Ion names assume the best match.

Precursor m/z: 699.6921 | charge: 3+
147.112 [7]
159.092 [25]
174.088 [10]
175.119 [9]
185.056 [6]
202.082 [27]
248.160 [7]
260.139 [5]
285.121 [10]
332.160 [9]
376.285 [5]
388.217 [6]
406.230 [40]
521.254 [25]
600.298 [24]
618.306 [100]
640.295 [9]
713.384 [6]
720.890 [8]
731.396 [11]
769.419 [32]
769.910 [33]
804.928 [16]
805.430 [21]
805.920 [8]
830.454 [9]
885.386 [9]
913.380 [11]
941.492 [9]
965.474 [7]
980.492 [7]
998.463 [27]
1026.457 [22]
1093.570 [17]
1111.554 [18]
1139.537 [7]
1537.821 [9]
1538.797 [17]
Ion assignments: nothing assigned
Top hit: unidentified
Observed mass: 2096.054 Da

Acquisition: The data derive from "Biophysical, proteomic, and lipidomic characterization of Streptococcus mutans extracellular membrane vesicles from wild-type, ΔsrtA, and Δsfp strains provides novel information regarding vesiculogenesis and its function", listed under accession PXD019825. Taxonomy: Streptococcus mutans serotype C. Recorded for this sample: material: cytoplasmic membrane; medium: Terleckyj defined medium; genotype: sfp deletion. The peptides result from digestion with trypsin. The measurements were made on Q Exactive HF.